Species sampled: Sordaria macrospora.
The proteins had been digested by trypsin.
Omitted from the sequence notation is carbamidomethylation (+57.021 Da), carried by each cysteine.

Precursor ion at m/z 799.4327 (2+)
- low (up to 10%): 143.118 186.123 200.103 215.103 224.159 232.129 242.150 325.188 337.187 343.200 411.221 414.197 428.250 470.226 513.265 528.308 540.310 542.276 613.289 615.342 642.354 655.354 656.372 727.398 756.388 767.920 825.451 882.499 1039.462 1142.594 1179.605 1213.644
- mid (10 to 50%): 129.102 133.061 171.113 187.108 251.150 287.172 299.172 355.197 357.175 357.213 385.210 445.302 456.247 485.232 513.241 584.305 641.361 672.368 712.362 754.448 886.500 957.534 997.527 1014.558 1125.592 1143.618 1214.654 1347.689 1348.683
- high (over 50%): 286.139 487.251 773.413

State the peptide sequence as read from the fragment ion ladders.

Neutral precursor mass: 1596.851 Da, from m/z 799.4327 at charge 2+.

y series | from C-terminus | start H2O + H+ (19.018):
y1 133.061: +114.043 = N
y2 232.129: +99.068 = V
y(n) 487.251: +255.122 = an unread stretch
y(n) 615.342: +128.091 = K
y(n) 672.368: +57.026 = G
y(n) 773.413: +101.045 = T
y(n) 886.500: +113.087 = L/I
y(n) 957.534: +71.034 = A
y(n) 1014.558: +57.024 = G
y(n) 1213.644: +199.086 = a gap, perhaps A + Q
What remains between the final y ion and the whole peptide (MH+)? 384.21 = an unread stretch

Series: b; read from: N-terminus; start: a proton (1.007):
b2 171.113: +170.106 = a gap, perhaps A + V, or G + L/I
b3 286.139: +115.026 = D
b4 385.210: +99.071 = V
b5 456.247: +71.037 = A
b6 584.305: +128.058 = Q
b(n) 712.362: +128.057 = a gap, perhaps Q, or A + G
b(n) 825.451: +113.089 = L/I

These steps get as far as [170.106]DVAQGALTGK[255.122]VN, leaving the gaps open. L = Leu or Ile.

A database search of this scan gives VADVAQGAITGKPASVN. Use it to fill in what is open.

The gap of 170.106 is VA, calculated 170.106.
The gap of 255.122 is PAS, calculated 255.122.
Peptide mass: 1596.847 Da (calculated).

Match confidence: 0.99
Peak identities:
y1 133.061
a2 143.118
b2 171.113
internal GK 186.123
internal SV 187.108
internal AQ 200.103
y2-NH3 215.103
y2 232.129
internal GAI 242.150
b3 286.139
internal TGK 287.172
internal VAQ 299.172
internal GAIT 343.200
internal PASV 355.197
internal ADVA 357.175
a4 357.213
b4 385.210
internal DVAQ 414.197
a5 428.250
b5 456.247
y5-NH3 470.226
y5 487.251
b6 584.305
y6 615.342
y7 672.368
b8 712.362
y8-NH3 756.388
y8 773.413
b9 825.451
y9 886.500
y10 957.534
y11-NH3 997.527
y11 1014.558
y12-NH3 1125.592
y13 1213.644